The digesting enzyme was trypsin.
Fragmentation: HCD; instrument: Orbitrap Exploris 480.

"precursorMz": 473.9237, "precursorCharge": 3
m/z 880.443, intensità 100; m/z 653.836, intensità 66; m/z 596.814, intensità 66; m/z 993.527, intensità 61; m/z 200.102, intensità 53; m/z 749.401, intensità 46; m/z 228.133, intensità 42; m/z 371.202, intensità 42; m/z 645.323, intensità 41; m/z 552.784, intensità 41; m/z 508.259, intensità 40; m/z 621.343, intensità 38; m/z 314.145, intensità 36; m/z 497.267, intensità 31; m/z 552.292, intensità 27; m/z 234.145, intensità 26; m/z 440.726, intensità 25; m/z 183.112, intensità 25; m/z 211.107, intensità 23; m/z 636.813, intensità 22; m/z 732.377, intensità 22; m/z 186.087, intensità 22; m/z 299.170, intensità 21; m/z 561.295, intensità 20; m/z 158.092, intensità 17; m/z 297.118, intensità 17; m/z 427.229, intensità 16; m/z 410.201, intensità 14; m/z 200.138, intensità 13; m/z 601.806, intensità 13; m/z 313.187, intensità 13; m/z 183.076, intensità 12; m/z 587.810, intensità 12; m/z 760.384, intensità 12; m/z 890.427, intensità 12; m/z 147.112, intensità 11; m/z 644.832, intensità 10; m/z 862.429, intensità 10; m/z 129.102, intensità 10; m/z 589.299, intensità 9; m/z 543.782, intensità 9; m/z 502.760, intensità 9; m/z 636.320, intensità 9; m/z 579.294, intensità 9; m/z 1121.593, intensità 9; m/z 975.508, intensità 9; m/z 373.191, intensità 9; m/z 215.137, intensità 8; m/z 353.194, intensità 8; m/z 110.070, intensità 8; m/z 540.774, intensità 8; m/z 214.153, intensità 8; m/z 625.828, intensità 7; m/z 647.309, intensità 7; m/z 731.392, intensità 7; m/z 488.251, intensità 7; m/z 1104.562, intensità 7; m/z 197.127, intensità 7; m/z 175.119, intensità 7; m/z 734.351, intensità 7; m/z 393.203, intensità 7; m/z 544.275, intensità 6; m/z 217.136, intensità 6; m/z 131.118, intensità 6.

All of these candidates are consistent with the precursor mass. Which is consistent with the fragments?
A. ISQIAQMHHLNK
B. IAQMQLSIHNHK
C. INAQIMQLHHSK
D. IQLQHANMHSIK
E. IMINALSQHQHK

Choose C, INAQIMQLHHSK. b and y ions with a match: 2 for A, 3 for B, 17 for C, 2 for D and 2 for E.

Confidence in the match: very likely
Explained peaks: y7 880.443; y11++ 653.836; y10++ 596.814; y8 993.527; internal-AQ 200.102; y6 749.401; b2 228.133; y3 371.202; y11-NH3++ 645.323; y9-NH3++ 552.784; y4 508.259; y5 621.343; internal-NAQ 314.145; y8++ 497.267; y9-H2O++ 552.292; y2 234.145; y7++ 440.726; b2-NH3 211.107; y6-NH3 732.377; internal-NA 186.087; b3 299.170; y9++ 561.295; internal-NA-CO 158.092; b4 427.229; b4-NH3 410.201; a2 200.138; internal-AQI 313.187; y10-H2O++ 587.810; y1 147.112; y11-H2O++ 644.832; y7-H2O 862.429; y1-H2O 129.102; y9 1121.593; y8-H2O 975.508; internal-QIM 373.191; y3-H2O 353.194; H immonium 110.070; y6-H2O 731.392; y9-NH3 1104.562